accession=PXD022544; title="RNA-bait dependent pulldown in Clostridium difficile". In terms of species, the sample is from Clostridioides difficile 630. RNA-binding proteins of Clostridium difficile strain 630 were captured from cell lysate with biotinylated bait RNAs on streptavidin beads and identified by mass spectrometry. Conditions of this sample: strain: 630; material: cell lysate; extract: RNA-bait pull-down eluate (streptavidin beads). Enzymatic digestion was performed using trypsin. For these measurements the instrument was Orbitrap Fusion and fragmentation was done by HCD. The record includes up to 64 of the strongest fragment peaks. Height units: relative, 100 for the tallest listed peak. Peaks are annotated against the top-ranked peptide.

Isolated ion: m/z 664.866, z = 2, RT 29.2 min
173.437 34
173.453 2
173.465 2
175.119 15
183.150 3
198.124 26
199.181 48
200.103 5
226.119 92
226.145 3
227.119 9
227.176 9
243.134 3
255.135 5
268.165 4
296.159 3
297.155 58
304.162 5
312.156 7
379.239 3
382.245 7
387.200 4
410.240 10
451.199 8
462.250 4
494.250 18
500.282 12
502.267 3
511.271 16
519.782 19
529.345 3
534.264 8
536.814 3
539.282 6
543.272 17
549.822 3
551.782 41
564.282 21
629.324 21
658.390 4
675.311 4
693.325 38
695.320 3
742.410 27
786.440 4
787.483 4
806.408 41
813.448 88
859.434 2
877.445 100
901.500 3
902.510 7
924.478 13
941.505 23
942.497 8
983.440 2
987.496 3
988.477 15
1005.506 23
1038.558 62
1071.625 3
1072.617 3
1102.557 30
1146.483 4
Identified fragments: y7+ 877.445, PQ internal 226.119, y7-CH4SO+ 813.448, y9-CH4SO+ 1038.558, PQA internal 297.155, a2+ 199.181, y9++ 551.782, y6+ 806.408, y5+ 693.325, y9+ 1102.557, y6-CH4SO+ 742.410, PQ-CO internal 198.124, y8+ 1005.506, y8-CH4SO+ 941.505, y5-CH4SO+ 629.324, y4+ 564.282, y9-CH4SO++ 519.782, y8-H2O++ 494.250, y9-NH3++ 543.272, y1+ 175.119, y8-NH3+ 988.477, y4-CH4SO+ 500.282, IPQA internal 410.240, b2+ 227.176, y3+ 451.199, PQAIE internal 539.282, y2+ 304.162, QA internal 200.103, y5-H2O+ 675.311, y3-CH4SO+ 387.200, y8-H2O+ 987.496, IE internal 243.134, y7-H2O+ 859.434
Leading candidate: LIPQAIELM(ox)ER (confident)
Mods: oxidation on M9; Calculated mass: 1327.7170 Da; Explained intensity: 83%; Protein: Transcriptional regulator, SorC family (cggR, Q181U1); Protein positions: 11-21; Order not fixed by the main ion series: none